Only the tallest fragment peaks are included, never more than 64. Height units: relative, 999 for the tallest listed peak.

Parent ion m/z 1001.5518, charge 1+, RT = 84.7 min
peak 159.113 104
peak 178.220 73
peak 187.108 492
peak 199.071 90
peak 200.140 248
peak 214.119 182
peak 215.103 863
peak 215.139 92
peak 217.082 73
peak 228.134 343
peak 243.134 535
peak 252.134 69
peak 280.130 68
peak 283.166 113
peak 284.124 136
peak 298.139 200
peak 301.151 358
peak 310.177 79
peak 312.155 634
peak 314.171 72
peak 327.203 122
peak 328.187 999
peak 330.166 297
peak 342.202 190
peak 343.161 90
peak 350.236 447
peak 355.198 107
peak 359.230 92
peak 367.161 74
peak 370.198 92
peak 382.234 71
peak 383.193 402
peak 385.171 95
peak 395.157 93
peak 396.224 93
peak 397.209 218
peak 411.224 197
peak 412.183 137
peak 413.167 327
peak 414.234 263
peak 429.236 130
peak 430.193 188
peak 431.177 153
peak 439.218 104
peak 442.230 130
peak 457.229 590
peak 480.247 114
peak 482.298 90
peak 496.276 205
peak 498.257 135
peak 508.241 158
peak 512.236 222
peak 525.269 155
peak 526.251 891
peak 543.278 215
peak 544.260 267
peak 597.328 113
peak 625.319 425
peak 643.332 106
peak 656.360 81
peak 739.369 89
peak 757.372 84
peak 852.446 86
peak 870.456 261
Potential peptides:
- DVIESVNLL (0.50)
- DVLESVNLL (0.50)
The I/L forms fit the peaks equally well.
Fragment matches, taking the likeliest candidate: 328.187: b3+, 526.251: b5-H2O+, 215.103: b2+, 312.155: internal-IES-H2O, 457.229: b4+, 187.108: a2+, 625.319: b6-H2O+, 301.151: internal-SVN, 330.166: internal-IES, 544.260: b5+, 414.234: internal-SVNL, 870.456: b8+, 342.202: internal-VIE, 430.193: internal-ESVN, 429.236: a4+, 327.203: internal-VNL, 643.332: b6+, 439.218: b4-H2O+, 359.230: y3+, 852.446: b8-H2O+, 757.372: b7+, 656.360: y6-H2O+

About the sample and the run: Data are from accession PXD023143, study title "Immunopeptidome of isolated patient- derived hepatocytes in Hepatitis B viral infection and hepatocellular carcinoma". The sample was prepared from Homo sapiens. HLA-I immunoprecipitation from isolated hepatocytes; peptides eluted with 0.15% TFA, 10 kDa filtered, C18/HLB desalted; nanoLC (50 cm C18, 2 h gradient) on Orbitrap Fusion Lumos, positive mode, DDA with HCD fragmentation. Recorded for this sample: extract: HLA-I bound peptides (immunoprecipitation). The experiment did not involve protease digestion of the sample. Spectra were acquired by HCD fragmentation; the instrument was Orbitrap Fusion Lumos.